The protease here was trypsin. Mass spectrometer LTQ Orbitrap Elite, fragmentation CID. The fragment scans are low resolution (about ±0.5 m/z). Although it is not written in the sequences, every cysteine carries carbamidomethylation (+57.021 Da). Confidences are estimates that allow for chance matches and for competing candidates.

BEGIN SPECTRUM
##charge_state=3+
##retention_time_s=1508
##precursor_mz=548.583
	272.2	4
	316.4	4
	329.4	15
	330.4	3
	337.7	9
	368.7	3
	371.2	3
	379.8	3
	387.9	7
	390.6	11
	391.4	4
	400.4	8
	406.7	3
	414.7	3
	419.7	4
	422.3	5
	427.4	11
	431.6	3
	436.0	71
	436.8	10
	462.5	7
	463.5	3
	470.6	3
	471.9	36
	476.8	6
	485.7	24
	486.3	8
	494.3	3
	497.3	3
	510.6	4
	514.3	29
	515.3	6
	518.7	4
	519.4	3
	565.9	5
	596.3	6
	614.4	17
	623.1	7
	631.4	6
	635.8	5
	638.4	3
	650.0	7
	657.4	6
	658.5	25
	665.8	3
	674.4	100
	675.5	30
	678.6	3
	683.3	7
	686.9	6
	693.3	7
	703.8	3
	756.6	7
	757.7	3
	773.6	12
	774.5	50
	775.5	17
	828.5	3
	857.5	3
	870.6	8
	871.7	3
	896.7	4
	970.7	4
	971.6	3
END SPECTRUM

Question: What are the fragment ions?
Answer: 272.2 = y2 +PR, 329.4 = y3 +G, 400.4 = y4 +A, 514.3 = y5 +N, 674.4 = y6 +C, 337.7 = y6^2, 773.6 = y7 +V, 870.6 = y8 +P, 436.0 = y8^2, 614.4 = b6, 774.5 = b7 +C, 970.7 = b9 +PV, 485.7 = b9^2, 565.9 = b10^2 +C, 658.5 = b12^2 +NA, 427.4 = b8-H2O^2 or y8-NH3^2, 515.3 = y5+i, 675.5 = y6+i, 775.5 = b7+i, 971.6 = b9+i

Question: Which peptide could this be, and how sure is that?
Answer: {"GLRGDDCPVCNAGPR": 0.99}

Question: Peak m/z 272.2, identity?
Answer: At m/z 272.2: y2, corresponding to the last 2 residues (PR), charge 1+.

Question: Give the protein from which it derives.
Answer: Viking, isoform A (vkg, Q9VMV5), residues 522 to 536 (shared; other genes: 1).

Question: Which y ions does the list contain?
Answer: y2, y3, y4, y5, y6, y7 and y8.